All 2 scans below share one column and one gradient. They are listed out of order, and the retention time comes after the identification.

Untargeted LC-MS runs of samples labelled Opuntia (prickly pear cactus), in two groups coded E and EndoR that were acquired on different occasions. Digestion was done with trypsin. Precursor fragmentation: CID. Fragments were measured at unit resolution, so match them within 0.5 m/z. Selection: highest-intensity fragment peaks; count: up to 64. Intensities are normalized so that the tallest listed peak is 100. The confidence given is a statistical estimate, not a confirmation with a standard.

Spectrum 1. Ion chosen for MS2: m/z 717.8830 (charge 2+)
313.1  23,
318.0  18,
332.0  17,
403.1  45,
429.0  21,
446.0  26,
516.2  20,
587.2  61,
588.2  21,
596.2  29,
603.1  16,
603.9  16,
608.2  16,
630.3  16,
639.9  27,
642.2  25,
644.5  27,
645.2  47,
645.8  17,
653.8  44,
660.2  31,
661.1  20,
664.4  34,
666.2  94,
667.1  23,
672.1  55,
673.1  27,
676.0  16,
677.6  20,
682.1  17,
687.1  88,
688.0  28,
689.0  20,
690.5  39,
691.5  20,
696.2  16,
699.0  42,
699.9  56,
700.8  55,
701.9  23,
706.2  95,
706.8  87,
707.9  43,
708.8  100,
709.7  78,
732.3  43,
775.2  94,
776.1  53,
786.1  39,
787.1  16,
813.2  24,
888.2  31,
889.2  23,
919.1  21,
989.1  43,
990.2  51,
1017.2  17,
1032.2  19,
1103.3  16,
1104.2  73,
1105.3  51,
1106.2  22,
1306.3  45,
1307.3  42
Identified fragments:
b2-H2O 313.1
y3 332.0
y4 403.1
b3-NH3 429.0
b3 446.0
y5 516.2
y6 587.2
y6 isotope 588.2
b5-H2O 642.2
y12^2 653.8
b5 660.2
prec-H2O^2 708.8
y8 775.2
y8 isotope 776.1
y9 888.2
y9 isotope 889.2
b8 919.1
y10 989.1
b9 1032.2
b10 1103.3
y11 1104.2
y11 isotope 1105.3
y12 1306.3
y12 isotope 1307.3
First choice: KW(ox)DTISTAIANAK (confidence 0.90)
RT: 40.5 min

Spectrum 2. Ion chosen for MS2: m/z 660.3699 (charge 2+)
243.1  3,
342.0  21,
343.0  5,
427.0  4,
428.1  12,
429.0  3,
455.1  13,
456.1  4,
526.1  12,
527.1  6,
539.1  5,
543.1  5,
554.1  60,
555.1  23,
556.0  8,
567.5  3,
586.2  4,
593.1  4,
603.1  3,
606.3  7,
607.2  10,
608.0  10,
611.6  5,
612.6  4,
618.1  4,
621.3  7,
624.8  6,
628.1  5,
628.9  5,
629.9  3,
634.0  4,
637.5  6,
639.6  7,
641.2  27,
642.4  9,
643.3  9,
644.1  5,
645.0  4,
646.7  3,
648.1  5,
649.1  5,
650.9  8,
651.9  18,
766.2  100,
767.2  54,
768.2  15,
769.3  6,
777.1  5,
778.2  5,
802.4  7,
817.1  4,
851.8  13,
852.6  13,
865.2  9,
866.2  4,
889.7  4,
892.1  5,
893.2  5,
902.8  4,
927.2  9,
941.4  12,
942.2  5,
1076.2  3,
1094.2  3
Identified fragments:
b3 342.0
a4 427.0
y4 428.1
y4 isotope 429.0
b4 455.1
b4 isotope 456.1
a5 526.1
y5-NH3 539.1
b5 554.1
b5 isotope 555.1
y7 766.2
y7 isotope 767.2
y8 865.2
y8 isotope 866.2
First choice: PEDLVPLQPVGR (confidence 0.98)
RT: 49.9 min